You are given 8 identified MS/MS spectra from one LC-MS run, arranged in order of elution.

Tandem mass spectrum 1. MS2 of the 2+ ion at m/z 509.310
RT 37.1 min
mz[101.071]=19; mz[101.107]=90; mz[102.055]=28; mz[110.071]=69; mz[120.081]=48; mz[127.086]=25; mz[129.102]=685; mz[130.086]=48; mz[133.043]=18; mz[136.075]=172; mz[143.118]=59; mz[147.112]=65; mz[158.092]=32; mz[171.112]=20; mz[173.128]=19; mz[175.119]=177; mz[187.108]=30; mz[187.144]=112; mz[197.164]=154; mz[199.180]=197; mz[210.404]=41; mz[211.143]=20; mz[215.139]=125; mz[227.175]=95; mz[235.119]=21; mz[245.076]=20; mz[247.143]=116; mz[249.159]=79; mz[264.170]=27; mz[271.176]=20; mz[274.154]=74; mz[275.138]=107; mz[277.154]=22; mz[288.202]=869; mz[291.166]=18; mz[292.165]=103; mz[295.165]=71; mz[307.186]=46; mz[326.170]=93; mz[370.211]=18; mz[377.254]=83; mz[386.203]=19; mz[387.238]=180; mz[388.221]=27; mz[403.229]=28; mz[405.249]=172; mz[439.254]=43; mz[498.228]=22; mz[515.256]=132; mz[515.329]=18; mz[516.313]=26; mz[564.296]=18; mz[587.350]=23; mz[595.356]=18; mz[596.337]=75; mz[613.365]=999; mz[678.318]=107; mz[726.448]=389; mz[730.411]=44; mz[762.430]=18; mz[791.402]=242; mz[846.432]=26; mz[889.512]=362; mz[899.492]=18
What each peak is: 175.119 -> y1, 288.202 -> y2, 403.229 -> y3, 516.313 -> y4, 613.365 -> y5, 307.186 -> y5++, 726.448 -> y6, 889.512 -> y7, 292.165 -> b2, 405.249 -> b3, 730.411 -> b6, 158.092 -> y1-NH3, 271.176 -> y2-NH3, 386.203 -> y3-NH3, 595.356 -> y5-H2O, 596.337 -> y5-NH3, 274.154 -> b2-H2O, 275.138 -> b2-NH3, 387.238 -> b3-H2O, 388.221 -> b3-NH3, 101.107 -> a1, 264.170 -> a2, 377.254 -> a3, 211.143 -> IP internal, 249.159 -> YI-CO internal, 277.154 -> YI internal, 326.170 -> PLD internal, 439.254 -> IPLD internal, 136.075 -> immonium Y
Proposed sequence: KYIPLDLR
Assignment confidence: near certain
PTMs: none
Cleavages seen: 7 of 7
From protein: Large ribosomal subunit protein uL29 (LOC116294964, A0A6P8I0W4)
Residues: 77-84
Neutral mass: 1016.605 Da
Residues the ladder does not order: none

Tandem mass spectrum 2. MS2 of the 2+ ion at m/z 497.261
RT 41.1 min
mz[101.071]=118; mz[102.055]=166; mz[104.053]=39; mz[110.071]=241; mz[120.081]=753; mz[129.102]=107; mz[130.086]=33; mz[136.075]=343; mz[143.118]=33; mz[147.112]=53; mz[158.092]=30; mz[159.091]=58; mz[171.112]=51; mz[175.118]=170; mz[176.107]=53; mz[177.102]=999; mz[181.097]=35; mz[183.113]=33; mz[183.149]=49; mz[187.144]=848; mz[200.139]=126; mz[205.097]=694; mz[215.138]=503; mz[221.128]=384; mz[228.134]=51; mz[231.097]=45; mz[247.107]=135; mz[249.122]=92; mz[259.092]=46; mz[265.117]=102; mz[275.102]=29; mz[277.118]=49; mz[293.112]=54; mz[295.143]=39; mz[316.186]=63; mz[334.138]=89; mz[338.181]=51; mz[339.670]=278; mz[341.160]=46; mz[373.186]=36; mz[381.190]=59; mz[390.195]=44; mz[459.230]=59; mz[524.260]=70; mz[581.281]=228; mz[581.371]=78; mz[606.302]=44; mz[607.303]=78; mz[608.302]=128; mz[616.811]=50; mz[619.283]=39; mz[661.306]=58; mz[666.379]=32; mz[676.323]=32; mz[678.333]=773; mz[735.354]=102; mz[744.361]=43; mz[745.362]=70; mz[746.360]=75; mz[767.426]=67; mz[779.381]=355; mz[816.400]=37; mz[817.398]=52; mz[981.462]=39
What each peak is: 175.118 -> y1, 338.181 -> y2, 524.260 -> y3, 581.281 -> y4, 678.333 -> y5, 339.670 -> y5++, 779.381 -> y6, 390.195 -> y6++, 215.138 -> b2, 316.186 -> b3, 158.092 -> y1-NH3, 661.306 -> y5-NH3, 381.190 -> y6-H2O++, 187.144 -> a2, 341.160 -> PGW internal, 136.075 -> immonium Y, 159.091 -> immonium W
Proposed sequence: TLTPGWYR
Assignment confidence: near certain
PTMs: none
Cleavages seen: 6 of 7
From protein: Uncharacterized protein LOC116303469 (LOC116303469, A0A6P8IRK1)
Residues: 407-414
Neutral mass: 992.507 Da
Residues the ladder does not order: T1-L2

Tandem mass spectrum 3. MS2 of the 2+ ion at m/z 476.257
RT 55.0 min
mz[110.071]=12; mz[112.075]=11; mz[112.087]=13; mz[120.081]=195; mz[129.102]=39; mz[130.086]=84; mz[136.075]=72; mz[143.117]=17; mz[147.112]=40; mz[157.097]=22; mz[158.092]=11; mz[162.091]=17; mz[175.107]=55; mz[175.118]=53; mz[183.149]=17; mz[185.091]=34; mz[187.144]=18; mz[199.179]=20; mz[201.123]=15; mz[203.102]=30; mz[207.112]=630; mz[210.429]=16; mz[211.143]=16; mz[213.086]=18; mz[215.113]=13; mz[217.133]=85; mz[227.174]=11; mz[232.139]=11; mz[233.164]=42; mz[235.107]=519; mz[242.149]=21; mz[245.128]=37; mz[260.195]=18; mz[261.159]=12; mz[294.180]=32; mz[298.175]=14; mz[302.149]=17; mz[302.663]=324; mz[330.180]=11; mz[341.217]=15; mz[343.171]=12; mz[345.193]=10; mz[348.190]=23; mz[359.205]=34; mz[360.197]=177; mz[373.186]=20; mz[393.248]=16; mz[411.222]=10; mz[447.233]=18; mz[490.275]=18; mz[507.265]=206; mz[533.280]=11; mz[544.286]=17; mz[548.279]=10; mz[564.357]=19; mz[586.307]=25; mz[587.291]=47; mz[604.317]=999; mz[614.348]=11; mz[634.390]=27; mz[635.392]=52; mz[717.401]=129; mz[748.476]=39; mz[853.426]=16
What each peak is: 175.118 -> y1, 232.139 -> y2, 360.197 -> y4, 507.265 -> y5, 604.317 -> y6, 302.663 -> y6++, 717.401 -> y7, 359.205 -> y7++, 235.107 -> b2, 348.190 -> b3, 158.092 -> y1-NH3, 215.113 -> y2-NH3, 343.171 -> y4-NH3, 587.291 -> y6-NH3, 330.180 -> b3-H2O, 207.112 -> a2, 183.149 -> LP-CO internal, 211.143 -> LP internal, 217.133 -> PF-CO internal, 233.164 -> FL-CO internal, 245.128 -> PF internal, 261.159 -> FL internal, 302.149 -> PFG internal, 373.186 -> PFGA internal, 112.087 -> immonium R-NH3, 120.081 -> immonium F
Proposed sequence: SFLPFGAGR
Assignment confidence: near certain
PTMs: none
Cleavages seen: 6 of 8
From protein: Steroid 21-hydroxylase (LOC116305619, A0A6P8IWE2)
Residues: 430-438
Neutral mass: 950.499 Da
Residues the ladder does not order: S1-F2, G6-A7

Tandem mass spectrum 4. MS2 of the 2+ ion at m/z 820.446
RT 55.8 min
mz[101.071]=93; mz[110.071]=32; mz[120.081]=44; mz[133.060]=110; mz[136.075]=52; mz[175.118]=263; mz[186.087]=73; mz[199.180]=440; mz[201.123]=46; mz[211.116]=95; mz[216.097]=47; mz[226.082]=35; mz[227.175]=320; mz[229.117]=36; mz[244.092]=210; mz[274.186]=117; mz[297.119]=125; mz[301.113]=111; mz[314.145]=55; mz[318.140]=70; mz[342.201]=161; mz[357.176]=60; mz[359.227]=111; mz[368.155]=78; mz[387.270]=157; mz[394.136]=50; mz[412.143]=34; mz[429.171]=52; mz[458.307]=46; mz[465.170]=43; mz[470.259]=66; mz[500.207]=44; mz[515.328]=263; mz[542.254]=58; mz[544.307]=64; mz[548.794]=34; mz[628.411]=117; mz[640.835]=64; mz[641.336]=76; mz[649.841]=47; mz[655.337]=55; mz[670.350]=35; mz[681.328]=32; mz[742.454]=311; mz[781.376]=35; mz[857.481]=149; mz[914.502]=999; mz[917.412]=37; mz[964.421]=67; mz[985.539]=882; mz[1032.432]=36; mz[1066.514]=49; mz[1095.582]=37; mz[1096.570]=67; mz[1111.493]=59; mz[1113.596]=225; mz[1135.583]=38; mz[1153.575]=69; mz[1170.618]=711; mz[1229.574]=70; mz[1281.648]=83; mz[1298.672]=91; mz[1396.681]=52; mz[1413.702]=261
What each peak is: 175.118 -> y1, 274.186 -> y2, 387.270 -> y3, 458.307 -> y4, 515.328 -> y5, 628.411 -> y6, 742.454 -> y7, 857.481 -> y8, 914.502 -> y9, 985.539 -> y10, 1113.596 -> y11, 1170.618 -> y12, 1298.672 -> y13, 649.841 -> y13++, 1413.702 -> y14, 227.175 -> b2, 342.201 -> b3, 470.259 -> b4, 655.337 -> b6, 1095.582 -> y11-H2O, 1096.570 -> y11-NH3, 548.794 -> y11-NH3++, 1281.648 -> y13-NH3, 640.835 -> y13-H2O++, 1396.681 -> y14-NH3, 199.180 -> a2, 186.087 -> QG internal, 201.123 -> LD-CO internal, 216.097 -> DQ-CO internal, 229.117 -> LD internal, 244.092 -> DQ internal, 301.113 -> DQG internal, 314.145 -> QGQ internal, 357.176 -> LDQ internal, 429.171 -> DQGQ internal, 101.071 -> immonium Q, 641.336 -> y13-H2O++ isotope
Proposed sequence: LLDQGQAGDNLGALVR
Assignment confidence: near certain
PTMs: none
Cleavages seen: 14 of 15
From protein: Elongation factor Tu (LOC116308379, A0A6P8JA76)
Residues: 322-337
Neutral mass: 1638.877 Da
Residues the ladder does not order: none

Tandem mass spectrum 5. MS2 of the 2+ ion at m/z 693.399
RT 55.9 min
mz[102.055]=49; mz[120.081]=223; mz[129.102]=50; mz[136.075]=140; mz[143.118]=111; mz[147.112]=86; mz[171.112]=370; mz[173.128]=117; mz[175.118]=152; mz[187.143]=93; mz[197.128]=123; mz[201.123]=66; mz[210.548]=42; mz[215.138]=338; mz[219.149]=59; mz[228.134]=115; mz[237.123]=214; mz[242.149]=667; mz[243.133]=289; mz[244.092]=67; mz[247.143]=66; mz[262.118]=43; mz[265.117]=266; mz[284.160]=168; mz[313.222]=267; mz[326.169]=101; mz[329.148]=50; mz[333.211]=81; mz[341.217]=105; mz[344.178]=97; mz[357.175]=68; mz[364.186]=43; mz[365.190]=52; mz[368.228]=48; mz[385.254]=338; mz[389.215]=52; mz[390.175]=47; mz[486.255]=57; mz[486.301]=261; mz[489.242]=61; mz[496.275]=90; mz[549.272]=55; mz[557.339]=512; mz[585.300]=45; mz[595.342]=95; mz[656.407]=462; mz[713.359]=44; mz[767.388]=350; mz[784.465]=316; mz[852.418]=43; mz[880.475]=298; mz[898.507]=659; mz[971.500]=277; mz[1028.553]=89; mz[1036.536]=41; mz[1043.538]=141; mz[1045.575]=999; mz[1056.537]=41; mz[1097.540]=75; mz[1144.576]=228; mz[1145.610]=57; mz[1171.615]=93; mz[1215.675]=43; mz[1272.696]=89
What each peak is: 175.118 -> y1, 385.254 -> y3, 486.301 -> y4, 557.339 -> y5, 656.407 -> y6, 784.465 -> y7, 898.507 -> y8, 1045.575 -> y9, 1215.675 -> y11, 1272.696 -> y12, 171.112 -> b2, 242.149 -> b3, 341.217 -> b4, 368.228 -> y3-NH3, 1028.553 -> y9-NH3, 585.300 -> b6-NH3, 713.359 -> b7-NH3, 143.118 -> a2, 313.222 -> a4, 219.149 -> VF-CO internal, 228.134 -> QV internal, 247.143 -> VF internal, 262.118 -> FN internal, 390.175 -> FNQ internal, 489.242 -> VFNQ internal, 120.081 -> immonium F
Proposed sequence: LGAVFNQVATPLR
Assignment confidence: near certain
PTMs: none
Cleavages seen: 11 of 12
From protein: Splicing factor 3B subunit 3 (LOC116300585, A0A6P8I9Q4)
Residues: 767-779
Neutral mass: 1384.783 Da
Residues the ladder does not order: P11-L12

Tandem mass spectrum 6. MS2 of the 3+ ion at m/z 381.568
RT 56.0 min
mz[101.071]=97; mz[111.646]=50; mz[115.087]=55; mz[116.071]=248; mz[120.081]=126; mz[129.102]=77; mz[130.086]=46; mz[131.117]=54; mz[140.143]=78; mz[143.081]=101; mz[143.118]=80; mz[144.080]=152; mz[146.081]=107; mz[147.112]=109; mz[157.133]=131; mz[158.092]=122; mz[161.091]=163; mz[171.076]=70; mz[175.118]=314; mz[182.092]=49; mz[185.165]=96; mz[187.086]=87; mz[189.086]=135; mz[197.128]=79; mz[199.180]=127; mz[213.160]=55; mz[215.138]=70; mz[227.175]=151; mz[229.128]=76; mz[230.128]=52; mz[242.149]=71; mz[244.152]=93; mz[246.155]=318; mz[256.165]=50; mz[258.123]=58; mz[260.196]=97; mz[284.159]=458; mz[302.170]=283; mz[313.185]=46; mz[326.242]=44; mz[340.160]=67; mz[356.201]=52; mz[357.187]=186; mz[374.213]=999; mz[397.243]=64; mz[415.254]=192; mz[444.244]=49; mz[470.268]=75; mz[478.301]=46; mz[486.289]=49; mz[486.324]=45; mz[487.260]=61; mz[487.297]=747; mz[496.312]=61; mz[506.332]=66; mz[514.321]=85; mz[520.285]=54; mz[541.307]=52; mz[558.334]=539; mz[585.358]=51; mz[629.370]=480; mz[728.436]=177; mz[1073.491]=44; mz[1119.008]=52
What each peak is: 175.118 -> y1, 246.155 -> y2, 374.213 -> y3, 487.297 -> y4, 244.152 -> y4++, 558.334 -> y5, 629.370 -> y6, 728.436 -> y7, 189.086 -> b2, 302.170 -> b3, 415.254 -> b4, 514.321 -> b5, 585.358 -> b6, 158.092 -> y1-NH3, 229.128 -> y2-NH3, 356.201 -> y3-H2O, 357.187 -> y3-NH3, 470.268 -> y4-NH3, 541.307 -> y5-NH3, 171.076 -> b2-H2O, 284.159 -> b3-H2O, 397.243 -> b4-H2O, 496.312 -> b5-H2O, 161.091 -> a2, 486.324 -> a5, 115.087 -> AA-CO internal, 143.081 -> AA internal, 185.165 -> LV-CO internal, 197.128 -> TL-H2O internal, 199.180 -> LL-CO internal, 213.160 -> LV internal, 215.138 -> TL internal, 227.175 -> LL internal, 242.149 -> LQ internal, 256.165 -> AAL internal, 313.185 -> ALQ internal, 326.242 -> LLV internal, 101.071 -> immonium Q
Proposed sequence: STLLVAALQAR
Assignment confidence: near certain
PTMs: none
Cleavages seen: 9 of 10
From protein: Dolichyl-diphosphooligosaccharide--protein glycosyltransferase 48 kDa subunit (LOC116293889, A0A6P8HLG9)
Residues: 223-233
Neutral mass: 1141.682 Da
Residues the ladder does not order: S1-T2

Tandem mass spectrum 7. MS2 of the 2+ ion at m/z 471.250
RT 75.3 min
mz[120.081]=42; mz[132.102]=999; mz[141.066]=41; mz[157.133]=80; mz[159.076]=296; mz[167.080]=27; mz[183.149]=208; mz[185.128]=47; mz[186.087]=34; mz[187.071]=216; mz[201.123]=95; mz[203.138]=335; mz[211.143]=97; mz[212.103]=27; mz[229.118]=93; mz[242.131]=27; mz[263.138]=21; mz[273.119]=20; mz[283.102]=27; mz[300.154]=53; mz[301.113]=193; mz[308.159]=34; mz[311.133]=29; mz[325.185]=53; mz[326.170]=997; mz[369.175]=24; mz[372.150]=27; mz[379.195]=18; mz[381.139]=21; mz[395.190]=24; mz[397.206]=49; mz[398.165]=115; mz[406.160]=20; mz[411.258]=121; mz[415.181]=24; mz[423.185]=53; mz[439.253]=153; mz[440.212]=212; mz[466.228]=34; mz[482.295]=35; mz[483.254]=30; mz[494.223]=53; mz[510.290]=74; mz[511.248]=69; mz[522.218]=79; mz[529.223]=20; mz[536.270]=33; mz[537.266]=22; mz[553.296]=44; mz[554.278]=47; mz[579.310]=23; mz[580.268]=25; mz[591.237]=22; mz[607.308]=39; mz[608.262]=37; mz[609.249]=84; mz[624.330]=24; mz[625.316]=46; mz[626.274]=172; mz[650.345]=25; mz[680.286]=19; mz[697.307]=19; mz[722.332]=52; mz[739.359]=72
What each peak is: 132.102 -> y1, 203.138 -> y2, 187.071 -> b2, 301.113 -> b3, 398.165 -> b4, 511.248 -> b5, 626.274 -> b6, 739.359 -> b7, 185.128 -> y2-H2O, 283.102 -> b3-H2O, 381.139 -> b4-NH3, 494.223 -> b5-NH3, 608.262 -> b6-H2O, 609.249 -> b6-NH3, 722.332 -> b7-NH3, 159.076 -> a2, 273.119 -> a3, 483.254 -> a5, 183.149 -> PI-CO internal, 186.087 -> AN internal, 201.123 -> ID-CO internal, 211.143 -> PI internal, 212.103 -> NP internal, 229.118 -> ID internal, 300.154 -> DIA internal, 325.185 -> NPI internal, 326.170 -> PID internal, 439.253 -> PIDI internal, 440.212 -> NPID internal, 510.290 -> PIDIA internal
Proposed sequence: DANPIDIAL
Assignment confidence: near certain
PTMs: none
Cleavages seen: 7 of 8
From protein: Cytochrome c oxidase subunit 5B, mitochondrial-like (LOC116293576, A0A6P8HW62)
Residues: 131-139
Neutral mass: 940.485 Da
Residues the ladder does not order: D1-A2

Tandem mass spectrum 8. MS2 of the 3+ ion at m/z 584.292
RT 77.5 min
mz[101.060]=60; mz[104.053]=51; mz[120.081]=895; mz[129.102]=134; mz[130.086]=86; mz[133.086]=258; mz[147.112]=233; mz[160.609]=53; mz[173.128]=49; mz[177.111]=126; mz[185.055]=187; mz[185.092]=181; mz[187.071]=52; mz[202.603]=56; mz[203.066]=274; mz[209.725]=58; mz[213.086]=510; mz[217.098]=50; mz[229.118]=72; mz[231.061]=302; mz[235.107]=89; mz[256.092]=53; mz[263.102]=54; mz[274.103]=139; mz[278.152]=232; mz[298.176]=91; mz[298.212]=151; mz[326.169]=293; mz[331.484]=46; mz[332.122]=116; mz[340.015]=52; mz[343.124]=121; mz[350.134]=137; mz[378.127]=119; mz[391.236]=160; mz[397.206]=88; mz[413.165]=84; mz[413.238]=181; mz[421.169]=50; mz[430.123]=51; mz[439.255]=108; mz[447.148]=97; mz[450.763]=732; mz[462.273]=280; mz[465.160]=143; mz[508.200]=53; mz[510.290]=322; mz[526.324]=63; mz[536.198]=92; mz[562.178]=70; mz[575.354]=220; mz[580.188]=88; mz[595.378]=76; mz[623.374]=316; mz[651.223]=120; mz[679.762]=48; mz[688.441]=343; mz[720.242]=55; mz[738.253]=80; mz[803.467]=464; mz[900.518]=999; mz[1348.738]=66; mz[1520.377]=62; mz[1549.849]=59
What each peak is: 147.112 -> y1, 278.152 -> y2, 391.236 -> y3, 462.273 -> y4, 575.354 -> y5, 688.441 -> y6, 803.467 -> y7, 900.518 -> y8, 450.763 -> y8++, 231.061 -> b2, 378.127 -> b3, 465.160 -> b4, 580.188 -> b5, 651.223 -> b6, 738.253 -> b7, 129.102 -> y1-H2O, 130.086 -> y1-NH3, 447.148 -> b4-H2O, 562.178 -> b5-H2O, 720.242 -> b7-H2O, 203.066 -> a2, 350.134 -> a3, 185.092 -> PD-CO internal, 187.071 -> DA internal, 213.086 -> PD internal, 217.098 -> FS-H2O internal, 229.118 -> DI internal, 235.107 -> FS internal, 256.092 -> SDA-H2O internal, 263.102 -> DF internal, 274.103 -> SDA internal, 298.176 -> SLP internal, 298.212 -> ILA internal, 326.169 -> LPD internal, 413.238 -> DILA internal, 421.169 -> FSDA internal, 439.255 -> LPDI internal, 510.290 -> PDILA internal, 623.374 -> PDILAL internal, 104.053 -> immonium M, 120.081 -> immonium F
Proposed sequence: DDFSDASLPDILALMK
Assignment confidence: near certain
PTMs: none
Cleavages seen: 14 of 15
From protein: Alpha-actinin-1-like (LOC116297027, A0A6P8HXB0)
Residues: 415-430
Neutral mass: 1749.854 Da
Residues the ladder does not order: none

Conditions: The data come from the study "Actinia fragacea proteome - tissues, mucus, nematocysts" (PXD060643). Species of origin: Actinia fragacea. Sample details: material: nematocysts; extract: SDT buffer protein extract, trypsin digest. Proteins were digested with trypsin. The mass spectrometer used for acquisition was Q Exactive HF.